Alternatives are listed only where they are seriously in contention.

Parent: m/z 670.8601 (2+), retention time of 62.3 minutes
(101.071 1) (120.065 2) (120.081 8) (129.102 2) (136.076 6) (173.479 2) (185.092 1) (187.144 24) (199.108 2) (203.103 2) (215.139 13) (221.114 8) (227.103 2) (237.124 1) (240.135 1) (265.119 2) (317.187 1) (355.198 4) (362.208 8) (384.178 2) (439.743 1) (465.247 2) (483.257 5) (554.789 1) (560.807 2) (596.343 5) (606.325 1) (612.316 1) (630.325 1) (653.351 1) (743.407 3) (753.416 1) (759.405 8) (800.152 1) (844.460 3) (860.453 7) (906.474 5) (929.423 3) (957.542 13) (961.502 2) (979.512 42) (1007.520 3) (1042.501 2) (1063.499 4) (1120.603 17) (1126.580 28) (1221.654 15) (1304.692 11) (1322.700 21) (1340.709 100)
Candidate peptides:
#1 TLFPEKQIYTT (secure)
Formula: C63H97N13O19; Share of listed intensity explained: 81%; Cleavages seen: 7 of 10; Precursor neutral mass: 1339.706 Da; Stretches of unproven order: T1-L2, P4-E5, K6-Q7
Fragment matches: 1340.709 (precursor); 979.512 (y8); 1126.580 (y9); 187.144 (a2); 1120.603 (b9); 1221.654 (b10); 215.139 (b2); 957.542 (b8); 221.114 (y2); 120.081 (F immonium); 759.405 (internal-PEKQIY); 362.208 (b3); 136.076 (Y immonium); 596.343 (internal-PEKQI); 483.257 (internal-PEKQ); 355.198 (internal-PEK); 844.460 (b7); 560.807 (b9^2+); 203.103 (y2-H2O); 384.178 (y3); 120.065 (y1); 961.502 (y8-H2O); 227.103 (internal-PE); 199.108 (internal-PE-CO); 265.119 (internal-YT); 753.416 (y6); 237.124 (internal-YT-CO); 101.071 (Q immonium); 554.789 (y9-H2O^2+)

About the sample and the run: The sample originates from Homo sapiens. Recorded for this sample: run type: fraction series; strain: SK-N-MC expressing HLA-A*02:01; material: cells; health: Ewing sarcoma; treatment: untreated; extract: HLA class I peptides (bb7.2 immunoprecipitation); fraction: 10. Enzyme field: none; sample not digested. Tandem mass spectra were obtained on Orbitrap Fusion.